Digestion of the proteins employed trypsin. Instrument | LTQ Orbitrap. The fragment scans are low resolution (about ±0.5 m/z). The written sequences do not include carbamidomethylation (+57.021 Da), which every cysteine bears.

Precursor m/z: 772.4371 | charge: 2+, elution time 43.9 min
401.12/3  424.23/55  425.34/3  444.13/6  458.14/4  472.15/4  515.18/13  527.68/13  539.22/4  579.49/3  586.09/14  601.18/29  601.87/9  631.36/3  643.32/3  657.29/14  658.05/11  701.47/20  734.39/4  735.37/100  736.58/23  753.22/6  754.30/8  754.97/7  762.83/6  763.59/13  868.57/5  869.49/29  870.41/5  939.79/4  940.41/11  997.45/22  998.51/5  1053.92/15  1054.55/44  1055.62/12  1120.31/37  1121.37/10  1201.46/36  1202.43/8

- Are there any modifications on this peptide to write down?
  Modified: yes (a heavy SILAC label on K9 and a heavy SILAC label on R16).

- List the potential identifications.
  AASIFGGAK(+6)PVDTAAR(+6), probability 0.99

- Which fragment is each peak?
  y7 735.37 | y4 424.23 | y11 1054.55 | y12 1201.46 | y12++ 601.18 | y8 869.49 | y10 997.45 | y14++ 701.47 | b7-H2O 586.09 | b8-H2O 657.29 | precursor-H2O++ 763.59 | y11++ 527.68 | y11 13C 1055.62 | y9 940.41 | y12 13C 1202.43 | y8 13C 870.41 | y10 13C 998.51 | y5 539.22 | b5-H2O 472.15 | y4 13C 425.34

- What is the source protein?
  Eukaryotic translation initiation factor 4B (Eif4b, Q8BGD9), residues 357 to 372.

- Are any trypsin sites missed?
  None present.